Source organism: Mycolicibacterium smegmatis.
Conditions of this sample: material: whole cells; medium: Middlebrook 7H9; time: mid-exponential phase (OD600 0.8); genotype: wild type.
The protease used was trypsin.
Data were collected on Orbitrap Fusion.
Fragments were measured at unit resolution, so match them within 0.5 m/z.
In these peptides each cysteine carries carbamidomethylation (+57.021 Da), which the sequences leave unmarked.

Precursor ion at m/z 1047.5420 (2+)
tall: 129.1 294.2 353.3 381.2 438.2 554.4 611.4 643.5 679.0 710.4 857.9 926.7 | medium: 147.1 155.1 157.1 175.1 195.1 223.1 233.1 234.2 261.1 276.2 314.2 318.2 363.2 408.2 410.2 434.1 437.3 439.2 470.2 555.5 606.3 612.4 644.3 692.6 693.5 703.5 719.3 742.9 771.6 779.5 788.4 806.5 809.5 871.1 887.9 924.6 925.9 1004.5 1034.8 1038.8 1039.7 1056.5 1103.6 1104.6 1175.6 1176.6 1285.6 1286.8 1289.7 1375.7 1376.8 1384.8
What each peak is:
129.1 y1-H2O
147.1 y1
276.2 y2-H2O
294.2 y2
353.3 a4
363.2 b4-H2O
381.2 b4
438.2 b5
439.2 b5 iso1
554.4 y4
606.3 b7
611.4 y5
612.4 y5 iso1
643.5 b13++
710.4 y6
719.3 b8
788.4 b9-H2O
806.5 b9
809.5 y7
857.9 y16++
924.6 y8
1038.8 p-H2O++
1056.5 b11
1175.6 y10
1285.6 b13
1375.7 y12
1376.8 y12 iso1
1384.8 b14
Proposed peptides: {"SGVHGPALSLHNDVVGPYFK": "near certain, 99%"}
Precursor error: +0.0 ppm | Backbone bonds with an ion: 14 of 19 | Observed mass: 2093.069 Da | Order taken from the database: S1-H4, P6-A7, P17-Y18